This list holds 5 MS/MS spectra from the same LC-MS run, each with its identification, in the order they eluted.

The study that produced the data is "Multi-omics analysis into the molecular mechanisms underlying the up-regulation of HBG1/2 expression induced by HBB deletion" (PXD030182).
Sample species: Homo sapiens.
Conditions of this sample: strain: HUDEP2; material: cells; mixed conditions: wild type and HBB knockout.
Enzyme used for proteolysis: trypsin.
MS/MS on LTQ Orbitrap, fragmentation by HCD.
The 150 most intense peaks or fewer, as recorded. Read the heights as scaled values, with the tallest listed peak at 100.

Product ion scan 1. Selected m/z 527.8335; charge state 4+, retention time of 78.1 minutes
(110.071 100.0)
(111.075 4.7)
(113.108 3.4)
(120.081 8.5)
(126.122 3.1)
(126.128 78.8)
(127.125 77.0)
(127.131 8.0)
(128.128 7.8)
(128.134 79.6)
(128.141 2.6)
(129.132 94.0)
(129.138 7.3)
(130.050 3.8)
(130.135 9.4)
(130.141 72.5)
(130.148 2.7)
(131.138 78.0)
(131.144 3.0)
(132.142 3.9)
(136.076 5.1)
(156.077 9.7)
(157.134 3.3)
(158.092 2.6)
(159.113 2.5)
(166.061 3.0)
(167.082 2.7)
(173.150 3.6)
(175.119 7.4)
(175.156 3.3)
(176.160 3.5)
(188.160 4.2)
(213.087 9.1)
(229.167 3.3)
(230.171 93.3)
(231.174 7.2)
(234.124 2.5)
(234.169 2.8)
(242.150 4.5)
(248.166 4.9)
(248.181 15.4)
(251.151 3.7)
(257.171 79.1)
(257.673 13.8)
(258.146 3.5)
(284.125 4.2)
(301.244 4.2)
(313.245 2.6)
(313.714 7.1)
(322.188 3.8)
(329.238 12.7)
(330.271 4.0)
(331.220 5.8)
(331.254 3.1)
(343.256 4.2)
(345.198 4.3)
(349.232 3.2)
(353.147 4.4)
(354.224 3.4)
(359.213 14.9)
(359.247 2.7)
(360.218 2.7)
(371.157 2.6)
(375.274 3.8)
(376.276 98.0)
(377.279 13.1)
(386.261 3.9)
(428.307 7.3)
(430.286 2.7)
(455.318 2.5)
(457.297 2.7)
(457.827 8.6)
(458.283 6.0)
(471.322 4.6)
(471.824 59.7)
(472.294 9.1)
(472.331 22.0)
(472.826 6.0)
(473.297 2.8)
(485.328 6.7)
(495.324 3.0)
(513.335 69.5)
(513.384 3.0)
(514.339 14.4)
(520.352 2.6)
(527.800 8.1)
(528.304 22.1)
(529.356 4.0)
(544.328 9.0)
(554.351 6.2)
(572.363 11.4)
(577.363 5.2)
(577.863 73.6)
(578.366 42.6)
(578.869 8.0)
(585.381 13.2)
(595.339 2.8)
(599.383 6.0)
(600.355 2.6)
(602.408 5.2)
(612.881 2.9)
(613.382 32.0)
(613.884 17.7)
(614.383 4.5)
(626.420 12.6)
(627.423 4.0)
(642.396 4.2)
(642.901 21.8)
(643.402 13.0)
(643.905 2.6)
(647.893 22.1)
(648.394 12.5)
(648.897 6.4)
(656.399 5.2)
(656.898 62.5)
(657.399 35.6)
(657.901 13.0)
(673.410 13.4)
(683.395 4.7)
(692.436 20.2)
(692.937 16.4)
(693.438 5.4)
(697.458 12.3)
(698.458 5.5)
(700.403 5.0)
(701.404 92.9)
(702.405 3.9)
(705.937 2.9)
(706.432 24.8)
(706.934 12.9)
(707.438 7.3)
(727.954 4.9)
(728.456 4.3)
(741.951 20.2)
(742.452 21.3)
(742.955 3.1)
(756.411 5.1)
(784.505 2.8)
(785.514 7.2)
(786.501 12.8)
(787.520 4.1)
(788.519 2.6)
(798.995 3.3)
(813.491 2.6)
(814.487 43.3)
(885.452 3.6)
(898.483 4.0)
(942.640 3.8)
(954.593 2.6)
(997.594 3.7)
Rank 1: [+229.1629]-ELLK[+229.1629]PN[+0.9840]ASVALHK[+229.1629]
Probability: 0.99
Modifications: a TMT 6/10/11-plex tag on the N-terminus, a TMT 6/10/11-plex tag on K4, deamidation on N6 and a TMT 6/10/11-plex tag on K13 | Monoisotopic mass: 2107.2974 Da | Precursor mass error: +3.6 ppm | Backbone bonds with an ion: 12 of 12 | Protein: 26S proteasome regulatory subunit 6B (PSMC4, P43686) | Location: 122-134 | Neutral mass: 2107.305 Da
Peak identities:
y1+: 376.28
y2+: 513.34
y2++: 257.17
y3+: 626.42
y3++: 313.71
y4+: 697.46
y4++: 349.23
y7+: 954.59
b1+: 359.21
b2+: 472.29
b3+: 585.38
b4+: 942.64
b4++: 471.82
b5++: 520.35
b6++: 577.86
b7++: 613.38
b8++: 656.90
b9++: 706.43
b10++: 741.95
y1-NH3+: 359.25
y2-H2O+: 495.32
b8-H2O++: 647.89
a1+: 331.22
internal PN[+0.9840]: 213.09
internal LH: 251.15
internal ASV: 258.15
internal PN[+0.9840]A: 284.13
internal ALH: 322.19
internal PN[+0.9840]AS: 371.16
internal K[+229.1629]P: 455.32
imm H: 110.07
intact tag: 230.17
reporter: 126.12
reporter: 126.13
reporter: 127.13
reporter: 127.13
reporter: 128.13
reporter: 128.13
reporter: 128.14
reporter: 129.13
reporter: 129.14
reporter: 130.14
reporter: 130.14
reporter: 130.15
reporter: 131.14
reporter: 131.14
imm H iso1: 111.08
reporter iso1: 132.14
intact tag iso1: 231.17
y2++ iso1: 257.67
b1+ iso1: 360.22
y1+ iso1: 377.28
b2+ iso1: 473.30
y2+ iso1: 514.34
b6++ iso1: 578.37
b6++ iso2: 578.87
b7++ iso1: 613.88
b7++ iso2: 614.38
y3+ iso1: 627.42
b8-H2O++ iso1: 648.39
b8-H2O++ iso2: 648.90
b8++ iso1: 657.40
b8++ iso2: 657.90
y4+ iso1: 698.46
b9++ iso1: 706.93
b9++ iso2: 707.44
b10++ iso1: 742.45
b10++ iso2: 742.96

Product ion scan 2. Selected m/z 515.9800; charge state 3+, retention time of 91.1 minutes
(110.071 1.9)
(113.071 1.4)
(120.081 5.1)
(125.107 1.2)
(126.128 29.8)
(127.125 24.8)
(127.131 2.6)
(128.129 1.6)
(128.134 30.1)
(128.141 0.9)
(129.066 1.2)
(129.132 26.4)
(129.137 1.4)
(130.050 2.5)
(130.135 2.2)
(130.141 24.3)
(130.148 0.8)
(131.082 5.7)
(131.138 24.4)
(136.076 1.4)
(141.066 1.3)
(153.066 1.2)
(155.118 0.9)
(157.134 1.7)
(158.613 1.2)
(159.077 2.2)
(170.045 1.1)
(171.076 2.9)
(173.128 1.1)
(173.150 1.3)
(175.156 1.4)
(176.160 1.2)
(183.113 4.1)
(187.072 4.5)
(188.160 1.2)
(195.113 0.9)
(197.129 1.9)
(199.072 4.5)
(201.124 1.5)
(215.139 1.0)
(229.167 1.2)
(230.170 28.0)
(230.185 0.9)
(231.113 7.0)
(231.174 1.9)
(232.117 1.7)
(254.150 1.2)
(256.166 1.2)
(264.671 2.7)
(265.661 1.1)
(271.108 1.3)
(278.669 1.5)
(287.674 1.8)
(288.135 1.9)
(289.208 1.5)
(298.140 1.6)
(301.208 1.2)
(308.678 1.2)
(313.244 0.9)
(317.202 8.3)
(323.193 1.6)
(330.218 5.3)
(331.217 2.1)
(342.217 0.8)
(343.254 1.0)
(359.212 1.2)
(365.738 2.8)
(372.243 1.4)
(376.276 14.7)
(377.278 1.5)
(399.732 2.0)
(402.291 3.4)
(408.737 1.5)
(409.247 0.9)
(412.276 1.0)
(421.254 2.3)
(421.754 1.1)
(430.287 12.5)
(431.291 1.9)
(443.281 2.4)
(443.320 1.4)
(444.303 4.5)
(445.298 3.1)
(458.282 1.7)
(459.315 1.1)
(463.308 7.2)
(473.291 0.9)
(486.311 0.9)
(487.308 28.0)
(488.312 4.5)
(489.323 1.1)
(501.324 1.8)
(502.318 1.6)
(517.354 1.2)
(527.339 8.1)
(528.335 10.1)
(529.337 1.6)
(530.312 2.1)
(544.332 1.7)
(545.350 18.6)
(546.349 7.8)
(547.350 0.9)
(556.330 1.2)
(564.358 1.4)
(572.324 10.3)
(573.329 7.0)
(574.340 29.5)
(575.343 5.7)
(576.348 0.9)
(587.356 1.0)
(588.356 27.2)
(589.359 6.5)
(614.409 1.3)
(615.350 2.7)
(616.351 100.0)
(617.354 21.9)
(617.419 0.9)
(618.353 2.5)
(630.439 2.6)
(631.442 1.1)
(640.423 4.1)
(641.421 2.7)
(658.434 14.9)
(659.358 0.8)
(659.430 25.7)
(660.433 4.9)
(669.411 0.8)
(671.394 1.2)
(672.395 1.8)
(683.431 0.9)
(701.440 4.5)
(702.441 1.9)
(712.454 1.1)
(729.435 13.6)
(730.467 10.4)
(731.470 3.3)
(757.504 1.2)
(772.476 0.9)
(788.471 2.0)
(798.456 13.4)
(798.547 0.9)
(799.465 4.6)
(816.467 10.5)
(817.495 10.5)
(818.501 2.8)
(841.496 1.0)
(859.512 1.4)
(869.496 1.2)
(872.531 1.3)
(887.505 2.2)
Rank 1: [+229.1629]-SLGEISALT[-18.0106]SK[+229.1629]
Probability: 0.85
Modifications: a TMT 6/10/11-plex tag on the N-terminus, dehydration on T9 and a TMT 6/10/11-plex tag on K11 | Monoisotopic mass: 1544.9180 Da | Precursor mass error: +0.1 ppm | Backbone bonds with an ion: 9 of 10 | Protein: Vinculin (VCL, P18206) | Location: 434-444 | Neutral mass: 1544.918 Da
Peak identities:
y1+: 376.28
y2+: 463.31
y4+: 659.43
y4++: 330.22
y5+: 730.47
y5++: 365.74
y6+: 817.50
y8++: 530.31
b1+: 317.20
b2+: 430.29
b3+: 487.31
b4+: 616.35
b5+: 729.44
b6+: 816.47
b7+: 887.51
y2-H2O+: 445.30
y3-H2O+: 528.34
y3-H2O++: 264.67
y4-H2O+: 641.42
y5-H2O+: 712.45
b2-H2O+: 412.28
b6-H2O+: 798.46
b7-H2O+: 869.50
a1+: 289.21
a2+: 402.29
a3+: 459.32
a4+: 588.36
a5+: 701.44
a6+: 788.47
a7+: 859.51
internal SA-CO: 131.08
internal SA-H2O: 141.07
internal T[-18.0106]S-H2O: 153.07
internal SA: 159.08
internal T[-18.0106]S: 171.08
internal IS-CO: 173.13
internal IS-H2O: 183.11
internal GE: 187.07
internal LT[-18.0106]: 197.13
internal IS: 201.12
intact tag: 230.17
reporter: 126.13
reporter: 127.13
reporter: 127.13
reporter: 128.13
reporter: 128.13
reporter: 128.14
reporter: 129.13
reporter: 129.14
reporter: 130.14
reporter: 130.14
reporter: 130.15
reporter: 131.14
intact tag iso1: 231.17
y1+ iso1: 377.28
b2+ iso1: 431.29
b3+ iso1: 488.31
y3-H2O+ iso1: 529.34
a4+ iso1: 589.36
b4+ iso1: 617.35
b4+ iso2: 618.35
y4+ iso1: 660.43
a5+ iso1: 702.44
y5+ iso1: 731.47
b6-H2O+ iso1: 799.47
y6+ iso1: 818.50

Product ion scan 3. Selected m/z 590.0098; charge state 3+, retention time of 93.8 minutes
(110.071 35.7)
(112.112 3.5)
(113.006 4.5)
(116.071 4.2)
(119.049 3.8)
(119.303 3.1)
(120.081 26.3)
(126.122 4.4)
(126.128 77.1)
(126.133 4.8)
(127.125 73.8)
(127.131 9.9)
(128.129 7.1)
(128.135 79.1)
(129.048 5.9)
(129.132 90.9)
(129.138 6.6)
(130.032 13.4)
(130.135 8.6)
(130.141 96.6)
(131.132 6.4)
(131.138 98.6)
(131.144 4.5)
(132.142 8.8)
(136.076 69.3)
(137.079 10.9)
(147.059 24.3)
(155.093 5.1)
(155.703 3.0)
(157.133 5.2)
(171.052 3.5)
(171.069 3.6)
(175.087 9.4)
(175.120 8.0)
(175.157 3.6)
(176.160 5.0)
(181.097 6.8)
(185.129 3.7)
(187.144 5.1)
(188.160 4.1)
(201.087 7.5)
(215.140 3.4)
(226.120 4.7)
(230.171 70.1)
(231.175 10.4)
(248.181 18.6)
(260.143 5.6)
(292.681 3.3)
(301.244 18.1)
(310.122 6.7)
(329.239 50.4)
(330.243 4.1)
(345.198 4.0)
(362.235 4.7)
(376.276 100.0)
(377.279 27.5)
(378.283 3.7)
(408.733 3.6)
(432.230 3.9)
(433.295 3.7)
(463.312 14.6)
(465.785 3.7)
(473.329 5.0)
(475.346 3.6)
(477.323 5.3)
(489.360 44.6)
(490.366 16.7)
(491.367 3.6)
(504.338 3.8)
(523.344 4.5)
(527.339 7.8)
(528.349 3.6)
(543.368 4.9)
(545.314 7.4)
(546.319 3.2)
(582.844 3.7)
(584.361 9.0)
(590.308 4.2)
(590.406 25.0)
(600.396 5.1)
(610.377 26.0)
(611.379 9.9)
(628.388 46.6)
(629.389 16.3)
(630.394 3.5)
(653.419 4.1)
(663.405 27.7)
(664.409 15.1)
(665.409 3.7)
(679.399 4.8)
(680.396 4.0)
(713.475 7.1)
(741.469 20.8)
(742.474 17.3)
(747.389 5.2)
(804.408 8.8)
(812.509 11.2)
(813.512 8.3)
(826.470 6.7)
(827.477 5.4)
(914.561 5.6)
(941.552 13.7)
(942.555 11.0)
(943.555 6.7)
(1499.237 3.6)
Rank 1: [+229.1629]-VPTTLAEYC[+71.0371]IK[+229.1629] picked at isotope +1
Probability: 0.90
Protein: Ubiquitin-conjugating enzyme E2 R2 (UBE2R2, Q712K3) | Location: 183-193 | Neutral mass: 1767.008 Da (M+1 peak)
Peak identities:
y1+: 376.28
y2+: 489.36
y3+: 663.41
y4+: 826.47
b1+: 329.24
b3+: 527.34
b4+: 628.39
b5+: 741.47
b6+: 812.51
b7+: 941.55
b4-H2O+: 610.38
a1+: 301.24
a4+: 600.40
a5+: 713.48
internal LA-CO: 157.13
internal LA: 185.13
internal TL-CO: 187.14
internal AE: 201.09
internal TL: 215.14
imm Y: 136.08
intact tag: 230.17
reporter: 126.12
reporter: 126.13
reporter: 126.13
reporter: 127.13
reporter: 127.13
reporter: 128.13
reporter: 128.14
reporter: 129.13
reporter: 129.14
reporter: 130.14
reporter: 130.14
reporter: 131.13
reporter: 131.14
reporter: 131.14
reporter iso1: 132.14
imm Y iso1: 137.08
intact tag iso1: 231.18
b1+ iso1: 330.24
y1+ iso1: 377.28
y1+ iso2: 378.28
y2+ iso1: 490.37
y2+ iso2: 491.37
b4-H2O+ iso1: 611.38
b4+ iso1: 629.39
b4+ iso2: 630.39
y3+ iso1: 664.41
y3+ iso2: 665.41
b5+ iso1: 742.47
b6+ iso1: 813.51
y4+ iso1: 827.48
b7+ iso1: 942.56
b7+ iso2: 943.56

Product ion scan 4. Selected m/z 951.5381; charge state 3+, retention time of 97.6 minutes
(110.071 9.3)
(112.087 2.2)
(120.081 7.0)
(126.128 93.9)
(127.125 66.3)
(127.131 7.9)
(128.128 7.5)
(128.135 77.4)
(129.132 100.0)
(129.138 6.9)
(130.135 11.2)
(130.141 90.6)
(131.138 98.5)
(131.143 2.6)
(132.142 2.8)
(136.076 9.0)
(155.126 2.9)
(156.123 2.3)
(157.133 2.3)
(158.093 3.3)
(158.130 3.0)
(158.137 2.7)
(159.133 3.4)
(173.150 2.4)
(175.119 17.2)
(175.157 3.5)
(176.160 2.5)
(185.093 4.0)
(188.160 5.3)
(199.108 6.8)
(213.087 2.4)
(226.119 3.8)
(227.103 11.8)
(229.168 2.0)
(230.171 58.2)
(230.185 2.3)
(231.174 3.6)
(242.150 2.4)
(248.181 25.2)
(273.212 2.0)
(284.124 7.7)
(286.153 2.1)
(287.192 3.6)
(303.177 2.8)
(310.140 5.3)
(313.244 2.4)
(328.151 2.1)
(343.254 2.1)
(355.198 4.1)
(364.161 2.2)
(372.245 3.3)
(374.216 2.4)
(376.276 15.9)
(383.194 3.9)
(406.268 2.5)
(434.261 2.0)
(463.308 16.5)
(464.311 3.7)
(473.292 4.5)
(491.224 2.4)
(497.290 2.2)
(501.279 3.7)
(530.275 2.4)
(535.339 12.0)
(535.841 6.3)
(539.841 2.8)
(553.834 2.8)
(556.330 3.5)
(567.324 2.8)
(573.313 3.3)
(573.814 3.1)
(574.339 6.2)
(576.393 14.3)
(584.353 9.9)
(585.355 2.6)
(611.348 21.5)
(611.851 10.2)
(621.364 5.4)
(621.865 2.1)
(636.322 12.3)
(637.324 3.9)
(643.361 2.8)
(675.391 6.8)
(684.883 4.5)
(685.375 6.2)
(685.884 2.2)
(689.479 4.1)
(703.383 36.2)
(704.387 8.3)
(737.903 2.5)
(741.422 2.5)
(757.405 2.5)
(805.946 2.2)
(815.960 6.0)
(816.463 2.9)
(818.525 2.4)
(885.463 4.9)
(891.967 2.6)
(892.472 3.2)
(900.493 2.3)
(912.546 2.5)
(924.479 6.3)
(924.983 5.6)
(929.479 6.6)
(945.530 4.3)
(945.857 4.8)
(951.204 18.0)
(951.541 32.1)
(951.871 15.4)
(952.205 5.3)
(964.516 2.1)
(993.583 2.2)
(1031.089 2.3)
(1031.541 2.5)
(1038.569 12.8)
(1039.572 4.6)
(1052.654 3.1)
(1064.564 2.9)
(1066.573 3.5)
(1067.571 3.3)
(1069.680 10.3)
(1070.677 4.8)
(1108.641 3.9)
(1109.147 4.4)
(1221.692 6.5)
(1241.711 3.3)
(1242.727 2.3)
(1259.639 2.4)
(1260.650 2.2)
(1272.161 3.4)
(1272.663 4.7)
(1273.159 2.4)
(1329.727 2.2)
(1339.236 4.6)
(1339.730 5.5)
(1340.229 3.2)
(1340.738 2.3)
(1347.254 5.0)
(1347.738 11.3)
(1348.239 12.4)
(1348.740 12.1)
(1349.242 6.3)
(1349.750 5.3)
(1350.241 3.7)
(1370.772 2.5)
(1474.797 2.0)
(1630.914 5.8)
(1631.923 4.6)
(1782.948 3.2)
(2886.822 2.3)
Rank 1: [+229.1629]-GFSDK[+229.1629]LDFLEGDQK[+229.1629]PLAQR picked at isotope +1
Probability: 0.99
Modifications: a TMT 6/10/11-plex tag on the N-terminus, a TMT 6/10/11-plex tag on K5 and a TMT 6/10/11-plex tag on K14 | Monoisotopic mass: 2850.5848 Da | Backbone bonds with an ion: 14 of 18 | Protein: Probable rRNA-processing protein EBP2 (EBNA1BP2, Q99848) | Location: 205-223 | Neutral mass: 2851.592 Da (M+1 peak)
Peak identities:
y1+: 175.12
y2+: 303.18
y3+: 374.22
y5+: 584.35
y7+: 1069.68
y7++: 535.34
y9+: 1241.71
y9++: 621.36
y10+: 1370.77
y12+: 1630.91
y12++: 815.96
y15++: 1108.64
b1+: 287.19
b2+: 434.26
b4+: 636.32
b5+: 993.58
b5++: 497.29
b6++: 553.83
b7+: 1221.69
b7++: 611.35
b8++: 684.88
b9++: 741.42
b10++: 805.95
b12+: 1782.95
b12++: 891.97
b18++: 1339.24
y1-NH3+: 158.09
y2-NH3+: 286.15
y5-NH3+: 567.32
y7-NH3+: 1052.65
a2+: 406.27
precursor-NH3+++: 945.53
precursor+++: 951.20
imm R-NH3: 112.09
imm F: 120.08
intact tag: 230.17
reporter: 126.13
reporter: 127.13
reporter: 127.13
reporter: 128.13
reporter: 128.14
reporter: 129.13
reporter: 129.14
reporter: 130.14
reporter: 130.14
reporter: 131.14
reporter: 131.14
reporter iso1: 132.14
intact tag iso1: 231.17
y7++ iso1: 535.84
y5+ iso1: 585.36
b7++ iso1: 611.85
y9++ iso1: 621.87
b4+ iso1: 637.32
y12++ iso1: 816.46
b12++ iso1: 892.47
precursor-NH3+++ iso1: 945.86
precursor+++ iso1: 951.54
precursor+++ iso2: 951.87
precursor+++ iso3: 952.21
y7+ iso1: 1070.68
y15++ iso1: 1109.15
b18++ iso1: 1339.73
b18++ iso2: 1340.23
b18++ iso3: 1340.74
y12+ iso1: 1631.92

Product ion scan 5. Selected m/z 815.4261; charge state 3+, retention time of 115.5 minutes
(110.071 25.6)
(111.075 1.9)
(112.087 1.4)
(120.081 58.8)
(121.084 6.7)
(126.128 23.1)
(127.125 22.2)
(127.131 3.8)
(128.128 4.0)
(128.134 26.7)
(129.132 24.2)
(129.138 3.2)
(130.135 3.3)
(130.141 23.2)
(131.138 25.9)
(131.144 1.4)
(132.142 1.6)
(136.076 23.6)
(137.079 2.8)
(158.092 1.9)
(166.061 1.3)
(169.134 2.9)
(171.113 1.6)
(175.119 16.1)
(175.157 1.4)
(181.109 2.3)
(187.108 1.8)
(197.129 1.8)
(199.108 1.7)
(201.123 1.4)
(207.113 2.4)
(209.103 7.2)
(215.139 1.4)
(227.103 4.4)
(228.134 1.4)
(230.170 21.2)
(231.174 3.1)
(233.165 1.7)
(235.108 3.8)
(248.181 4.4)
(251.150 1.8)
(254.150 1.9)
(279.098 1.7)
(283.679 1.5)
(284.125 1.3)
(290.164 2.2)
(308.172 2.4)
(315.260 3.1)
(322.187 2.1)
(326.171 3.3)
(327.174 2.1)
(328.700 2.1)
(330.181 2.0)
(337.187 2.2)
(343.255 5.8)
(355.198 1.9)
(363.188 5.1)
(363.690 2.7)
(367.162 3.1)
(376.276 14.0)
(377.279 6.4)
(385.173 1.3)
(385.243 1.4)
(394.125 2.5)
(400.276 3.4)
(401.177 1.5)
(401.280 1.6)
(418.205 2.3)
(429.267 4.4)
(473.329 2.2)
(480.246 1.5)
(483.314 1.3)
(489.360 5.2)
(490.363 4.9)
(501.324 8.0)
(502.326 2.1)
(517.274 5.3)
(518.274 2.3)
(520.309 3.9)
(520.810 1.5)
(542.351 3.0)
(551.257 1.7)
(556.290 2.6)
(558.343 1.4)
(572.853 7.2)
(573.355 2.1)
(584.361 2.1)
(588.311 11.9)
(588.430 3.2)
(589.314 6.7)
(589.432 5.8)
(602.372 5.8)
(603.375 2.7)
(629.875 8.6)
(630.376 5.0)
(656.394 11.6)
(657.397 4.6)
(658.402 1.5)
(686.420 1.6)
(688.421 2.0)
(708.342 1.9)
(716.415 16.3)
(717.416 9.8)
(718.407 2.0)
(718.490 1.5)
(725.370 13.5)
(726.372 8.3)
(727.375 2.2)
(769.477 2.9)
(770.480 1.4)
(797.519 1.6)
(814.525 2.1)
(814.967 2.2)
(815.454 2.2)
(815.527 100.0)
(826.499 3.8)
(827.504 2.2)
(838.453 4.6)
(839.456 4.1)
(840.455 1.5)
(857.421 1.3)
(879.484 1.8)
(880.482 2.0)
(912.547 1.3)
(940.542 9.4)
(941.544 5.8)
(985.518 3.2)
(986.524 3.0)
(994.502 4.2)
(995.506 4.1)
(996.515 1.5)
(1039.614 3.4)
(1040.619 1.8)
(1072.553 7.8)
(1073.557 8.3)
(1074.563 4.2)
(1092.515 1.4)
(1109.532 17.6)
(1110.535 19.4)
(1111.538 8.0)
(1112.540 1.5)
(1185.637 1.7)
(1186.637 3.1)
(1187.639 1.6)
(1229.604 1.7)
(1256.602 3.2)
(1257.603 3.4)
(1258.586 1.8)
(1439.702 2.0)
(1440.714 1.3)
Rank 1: [+229.1629]-LGTTNYDDFLSFIHAVQDR picked at isotope +3
Probability: 0.90
Modifications: a TMT 6/10/11-plex tag on the N-terminus | Monoisotopic mass: 2440.2226 Da | Backbone bonds with an ion: 17 of 18 | Protein: Stonin-2 (STON2, Q8WXE9) | Location: 530-548 | Neutral mass: 2443.256 Da (M+3 peak)
Peak identities:
y1+: 175.12
y3+: 418.21
y4+: 517.27
y5+: 588.31
y6+: 725.37
y6++: 363.19
y7+: 838.45
y8+: 985.52
y9+: 1072.55
y10+: 1185.64
b1+: 343.26
b2+: 400.28
b3+: 501.32
b4+: 602.37
b5+: 716.42
b6+: 879.48
b7+: 994.50
b8+: 1109.53
b9+: 1256.60
y1-NH3+: 158.09
y3-NH3+: 401.18
y6-NH3+: 708.34
b3-H2O+: 483.31
b4-H2O+: 584.36
b8-NH3+: 1092.52
b11-NH3+: 1439.70
a1+: 315.26
a3+: 473.33
a5+: 688.42
internal AV: 171.11
internal HA-CO: 181.11
internal LS: 201.12
internal SF-CO: 207.11
internal HA: 209.10
internal VQ: 228.13
internal SF: 235.11
internal IH: 251.15
internal YD: 279.10
internal HAV: 308.17
internal IHA: 322.19
internal YDD: 394.13
imm H: 110.07
imm R-NH3: 112.09
imm F: 120.08
imm Y: 136.08
intact tag: 230.17
reporter: 126.13
reporter: 127.13
reporter: 127.13
reporter: 128.13
reporter: 128.13
reporter: 129.13
reporter: 129.14
reporter: 130.14
reporter: 130.14
reporter: 131.14
reporter: 131.14
imm H iso1: 111.08
imm F iso1: 121.08
reporter iso1: 132.14
imm Y iso1: 137.08
intact tag iso1: 231.17
y6++ iso1: 363.69
b2+ iso1: 401.28
b3+ iso1: 502.33
y4+ iso1: 518.27
y5+ iso1: 589.31
b4+ iso1: 603.38
b5+ iso1: 717.42
y6+ iso1: 726.37
y6+ iso2: 727.38
y7+ iso1: 839.46
y7+ iso2: 840.46
b6+ iso1: 880.48
y8+ iso1: 986.52
b7+ iso1: 995.51
b7+ iso2: 996.52
y9+ iso1: 1073.56
y9+ iso2: 1074.56
b8+ iso1: 1110.54
b8+ iso2: 1111.54
b8+ iso3: 1112.54
y10+ iso1: 1186.64
y10+ iso2: 1187.64
b9+ iso1: 1257.60
b11-NH3+ iso1: 1440.71